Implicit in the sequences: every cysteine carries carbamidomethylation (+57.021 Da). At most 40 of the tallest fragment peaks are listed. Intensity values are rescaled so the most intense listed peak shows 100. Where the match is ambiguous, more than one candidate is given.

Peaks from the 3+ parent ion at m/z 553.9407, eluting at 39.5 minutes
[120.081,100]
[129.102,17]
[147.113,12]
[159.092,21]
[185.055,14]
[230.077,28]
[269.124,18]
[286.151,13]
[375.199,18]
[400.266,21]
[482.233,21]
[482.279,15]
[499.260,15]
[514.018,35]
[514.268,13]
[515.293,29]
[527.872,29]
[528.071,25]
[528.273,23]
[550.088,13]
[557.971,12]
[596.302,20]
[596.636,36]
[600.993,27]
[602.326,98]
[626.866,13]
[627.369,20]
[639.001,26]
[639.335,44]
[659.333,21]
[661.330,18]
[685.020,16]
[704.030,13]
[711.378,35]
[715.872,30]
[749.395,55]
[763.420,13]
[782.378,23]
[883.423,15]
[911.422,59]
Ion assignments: y1 +K (147.113), y3 +RP (400.266), y4 +D (515.293), y5 +S (602.326), y6 +F (749.395), y6(2+) (375.199), y11(2+) (659.333), y12(2+) +L (715.872), b2 +DN (230.077), b4 +LR (499.260), b7 +PEG (782.378), b8 +E (911.422), y1-H2O (129.102), b4-NH3 (482.233), a8 (883.423), imm. F (120.081)
Best match: DNLRPEGEFSDRPK, probability 99%
Theoretical neutral mass: 1658.8012 Da | Intensity explained: 52% | Bonds covered: 9 of 13 | Residues whose order the peaks leave open: D1-N2, P5-G7, R12-P13

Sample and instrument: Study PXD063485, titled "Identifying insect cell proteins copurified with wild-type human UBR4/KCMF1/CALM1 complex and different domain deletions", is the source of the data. The biological source of the sample is Trichoplusia ni. Recorded for this sample: strain: High Five cells; material: purified recombinant human UBR4/KCMF1/CALM1 complex with copurified insect proteins; extract: HisTrap affinity and size-exclusion purification. Proteins were digested with trypsin. Instrument: Orbitrap Exploris 480 (fragmentation by HCD).